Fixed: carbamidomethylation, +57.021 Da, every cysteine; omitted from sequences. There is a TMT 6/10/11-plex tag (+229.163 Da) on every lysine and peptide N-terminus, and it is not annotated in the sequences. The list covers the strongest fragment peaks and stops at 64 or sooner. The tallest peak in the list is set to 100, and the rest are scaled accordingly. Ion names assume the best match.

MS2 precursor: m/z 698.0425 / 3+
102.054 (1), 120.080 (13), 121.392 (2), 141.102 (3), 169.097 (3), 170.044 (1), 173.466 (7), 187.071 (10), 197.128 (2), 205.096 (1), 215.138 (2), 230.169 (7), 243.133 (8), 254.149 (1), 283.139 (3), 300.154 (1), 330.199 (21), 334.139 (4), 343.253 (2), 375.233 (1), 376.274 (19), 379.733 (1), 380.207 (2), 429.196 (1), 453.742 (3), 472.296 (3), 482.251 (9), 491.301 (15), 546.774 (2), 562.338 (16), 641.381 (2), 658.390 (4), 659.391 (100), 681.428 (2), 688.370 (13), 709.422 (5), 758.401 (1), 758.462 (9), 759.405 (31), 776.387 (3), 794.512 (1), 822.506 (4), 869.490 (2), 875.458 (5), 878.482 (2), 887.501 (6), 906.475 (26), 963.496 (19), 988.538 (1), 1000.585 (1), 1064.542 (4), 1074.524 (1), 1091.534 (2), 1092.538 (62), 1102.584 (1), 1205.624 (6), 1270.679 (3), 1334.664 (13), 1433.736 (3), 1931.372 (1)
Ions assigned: 376.274 (y1 +K), 491.301 (y2 +D), 562.338 (y3 +A), 659.391 (y4 +P), 330.199 (y4 2+), 758.462 (y5 +V), 379.733 (y5 2+), 887.501 (y6 +E), 1000.585 (y7 +I), 343.253 (b1 +I), 472.296 (b2 +E), 688.370 (b4 +TD), 759.405 (b5 +A), 906.475 (b6 +F), 963.496 (b7 +G), 1092.538 (b8 +E), 1205.624 (b9 +I), 1334.664 (b10 +E), 1433.736 (b11 +V), 641.381 (y4-H2O), 869.490 (y6-H2O), 1074.524 (b8-H2O), 878.482 (a6), 1064.542 (a8), 141.102 (internal PA-CO), 169.097 (internal PA), 187.071 (internal DA), 197.128 (internal VP), 205.096 (internal FG), 215.138 (internal EI-CO), 243.133 (internal EI), 300.154 (internal GEI), 334.139 (internal DAF), 429.196 (internal GEIE), 102.054 (Imm-E), 120.080 (Imm-F), 230.169 (intact tag)
Proposed peptide: IETDAFGEIEVPADK
Est. probability: 0.99
Elemental formula: C88[13C]8H152N18[15N]2O31; Theoretical neutral mass: 2091.1141 Da; Precursor error: -4.0 ppm; Bond coverage: 13 of 14; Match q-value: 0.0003; From protein: fumarate hydratase (CTHT_0012530, G0S168); Species: Chaetomium thermophilum; Observed mass: 2091.106 Da

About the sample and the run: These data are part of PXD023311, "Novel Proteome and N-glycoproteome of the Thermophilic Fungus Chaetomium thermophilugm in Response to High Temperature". Source species: Thermochaetoides thermophila. Conditions of this sample: strain: CGMCC 3.17990; material: mycelium; medium: CCM medium; time: 3 days growth; temperature: 30, 50 and 55 °C mixed in one TMT set; fraction: 6. Enzyme used for proteolysis: trypsin. Acquired on Q Exactive Plus with HCD.